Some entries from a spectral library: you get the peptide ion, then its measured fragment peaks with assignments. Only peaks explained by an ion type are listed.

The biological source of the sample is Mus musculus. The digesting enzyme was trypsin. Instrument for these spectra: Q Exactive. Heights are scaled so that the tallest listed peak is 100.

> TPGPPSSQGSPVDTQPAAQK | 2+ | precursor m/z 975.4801
[127.087] 26 "internal PG-CO"
[129.102] 14 "y1-H2O"
[130.086] 7 "y1-NH3"
[147.113] 11 "y1"
[155.081] 42 "internal PG"
[171.113] 15 "a2"
[199.108] 6 "b2"
[240.133] 15 "internal PAA"
[257.160] 27 "y2-H2O"
[258.144] 15 "y2-NH3"
[275.173] 8 "y2"
[368.192] 27 "internal QPAA"
[514.299] 100 "y5"
[743.403] 16 "y7"
[847.912] 13 "y17(2+)"
[896.408] 7 "b10"
[924.949] 7 "y19(2+)"
[1054.543] 27 "y10"
[1141.603] 7 "y11"
[1198.611] 8 "y12"
Est. probability: 99%